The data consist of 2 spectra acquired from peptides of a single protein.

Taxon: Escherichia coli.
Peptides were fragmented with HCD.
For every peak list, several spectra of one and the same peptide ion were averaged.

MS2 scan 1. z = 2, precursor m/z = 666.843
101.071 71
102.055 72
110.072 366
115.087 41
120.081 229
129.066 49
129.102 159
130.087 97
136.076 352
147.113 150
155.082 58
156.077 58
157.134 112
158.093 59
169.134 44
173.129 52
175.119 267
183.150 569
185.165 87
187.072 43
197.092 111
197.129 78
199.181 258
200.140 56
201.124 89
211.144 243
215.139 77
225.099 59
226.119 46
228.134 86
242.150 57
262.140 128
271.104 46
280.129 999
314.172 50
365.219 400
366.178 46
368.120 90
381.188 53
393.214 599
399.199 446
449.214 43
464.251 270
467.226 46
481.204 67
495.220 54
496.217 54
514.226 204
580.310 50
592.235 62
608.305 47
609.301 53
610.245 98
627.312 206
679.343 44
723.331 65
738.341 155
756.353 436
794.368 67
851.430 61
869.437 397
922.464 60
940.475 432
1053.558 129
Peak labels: 147.11 y1, 262.14 y2, 399.20 y3, 514.23 y4, 627.31 y5, 756.35 y6, 869.44 y7, 940.48 y8, 1053.56 y9, 280.13 b3, 393.21 b4, 464.25 b5, 129.10 y1-H2O, 130.09 y1-NH3, 381.19 y3-H2O, 496.22 y4-H2O, 609.30 y5-H2O, 738.34 y6-H2O, 851.43 y7-H2O, 922.46 y8-H2O, 155.08 a2, 365.22 a4, 183.15 internal PL-CO, 211.14 internal PL, 314.17 internal AIE, 366.18 internal LDH, 368.12 internal DHD, 481.20 internal LDHD, 495.22 internal ELDH, 102.06 imm. E, 110.07 imm. H
Best hit: E[-18.0106]APLAIELDHDK - 0.99

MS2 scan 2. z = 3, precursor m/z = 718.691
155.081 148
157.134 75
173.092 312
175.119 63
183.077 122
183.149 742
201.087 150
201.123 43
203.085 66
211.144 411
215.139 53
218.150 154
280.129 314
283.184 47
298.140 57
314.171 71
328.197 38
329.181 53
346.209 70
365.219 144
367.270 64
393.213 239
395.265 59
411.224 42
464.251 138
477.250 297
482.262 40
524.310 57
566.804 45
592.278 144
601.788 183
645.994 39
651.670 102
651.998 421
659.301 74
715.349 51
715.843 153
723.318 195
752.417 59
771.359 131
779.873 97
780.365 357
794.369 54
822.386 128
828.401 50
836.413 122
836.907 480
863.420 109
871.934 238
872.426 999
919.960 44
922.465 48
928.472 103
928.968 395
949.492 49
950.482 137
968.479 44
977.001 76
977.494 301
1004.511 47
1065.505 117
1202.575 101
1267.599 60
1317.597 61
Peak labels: 218.15 y2, 346.21 y3, 477.25 y4, 592.28 y5, 723.32 y6, 822.39 y7, 950.48 y8, 1065.51 y9, 1202.58 y10, 601.79 y10++, 1317.60 y11, 659.30 y11++, 715.84 y12++, 780.37 y13++, 836.91 y14++, 872.43 y15++, 928.97 y16++, 977.49 y17++, 652.00 y17+++, 201.09 b2, 298.14 b3, 411.22 b4, 482.26 b5, 201.12 y2-NH3, 328.20 y3-H2O, 329.18 y3-NH3, 771.36 y13-H2O++, 828.40 y14-NH3++, 863.42 y15-H2O++, 919.96 y16-H2O++, 183.08 b2-H2O, 280.13 b3-H2O, 393.21 b4-H2O, 464.25 b5-H2O, 173.09 a2, 183.15 internal PL-CO, 211.14 internal PL, 314.17 internal AIE, 395.27 internal PLAI, 524.31 internal PLAIE
Best hit: EAPLAIELDHDKVMN[+0.9840]MQAK - 0.99

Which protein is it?
Large ribosomal subunit protein bL25 (rplY, P68919).

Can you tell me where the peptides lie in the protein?
EAPLAIELDHDK (35-46), EAPLAIELDHDKVMNMQAK (35-53).

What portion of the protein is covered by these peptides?
covered=19; length=94 residues; coverage=20%